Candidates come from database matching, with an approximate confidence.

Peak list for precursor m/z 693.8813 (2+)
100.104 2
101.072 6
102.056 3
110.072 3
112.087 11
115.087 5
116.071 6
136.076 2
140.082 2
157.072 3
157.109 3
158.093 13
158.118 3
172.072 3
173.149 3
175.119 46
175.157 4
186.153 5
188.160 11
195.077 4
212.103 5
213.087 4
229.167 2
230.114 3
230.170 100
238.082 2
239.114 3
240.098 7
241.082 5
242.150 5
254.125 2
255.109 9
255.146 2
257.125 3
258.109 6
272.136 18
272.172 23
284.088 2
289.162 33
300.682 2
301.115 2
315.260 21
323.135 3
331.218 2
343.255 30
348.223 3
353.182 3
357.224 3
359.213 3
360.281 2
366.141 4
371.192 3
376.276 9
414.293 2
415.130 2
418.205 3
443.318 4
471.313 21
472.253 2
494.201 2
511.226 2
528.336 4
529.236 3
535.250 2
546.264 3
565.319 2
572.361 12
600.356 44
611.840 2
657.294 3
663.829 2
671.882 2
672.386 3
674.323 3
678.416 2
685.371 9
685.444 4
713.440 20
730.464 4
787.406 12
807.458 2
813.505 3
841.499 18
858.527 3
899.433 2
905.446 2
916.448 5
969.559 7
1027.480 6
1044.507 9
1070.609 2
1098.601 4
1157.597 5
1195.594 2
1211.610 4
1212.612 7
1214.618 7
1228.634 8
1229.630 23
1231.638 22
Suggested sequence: [+229.1629]-LQELQQENR
How sure: almost certain
Alternatives: n/a
Mods: a TMT 6/10/11-plex tag on the N-terminus
Calculated monoisotopic mass: 1385.7466 Da
Backbone bonds with an ion: 8 of 8
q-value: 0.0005
Protein match: A-kinase anchor protein 9 (Akap9, Q70FJ1)
Protein positions: 2204-2212
Measured neutral mass: 1385.748 Da
Residues whose order the peaks leave open: none
Peak annotations: 175.119 -> y1, 289.162 -> y2, 418.205 -> y3, 546.264 -> y4, 674.323 -> y5, 787.406 -> y6, 916.448 -> y7, 1044.507 -> y8, 343.255 -> b1, 471.313 -> b2, 600.356 -> b3, 713.440 -> b4, 841.499 -> b5, 969.559 -> b6, 1098.601 -> b7, 157.109 -> y1-H2O, 158.093 -> y1-NH3, 272.136 -> y2-NH3, 529.236 -> y4-NH3, 657.294 -> y5-NH3, 1027.480 -> y8-NH3, 315.260 -> a1, 443.318 -> a2, 572.361 -> a3, 685.444 -> a4, 813.505 -> a5, 1070.609 -> a7, 685.371 -> precursor-NH3++, 230.114 -> int(QE-CO), 240.098 -> int(QE-H2O), 242.150 -> int(LQ), 257.125 -> int(QQ), 258.109 -> int(QE), 353.182 -> int(QEL-H2O), 371.192 -> int(QEL), 101.072 -> immonium Q, 102.056 -> immonium E, 112.087 -> immonium R-NH3, 230.170 -> whole tag

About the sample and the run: The material is from Mus musculus. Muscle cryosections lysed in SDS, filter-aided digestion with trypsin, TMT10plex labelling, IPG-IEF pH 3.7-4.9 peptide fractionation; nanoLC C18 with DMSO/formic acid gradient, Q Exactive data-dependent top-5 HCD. Sample details: strain: C57BL/6 background; material: tibialis anterior muscle; health: mixed: healthy and Duchenne muscular dystrophy models; multiplexed genotypes: wild type, mdx, mdx52 (3 mice each); fraction: IEF fraction 47. Digested with trypsin. Mass spectrometer: Q Exactive. Fragmentation method: HCD.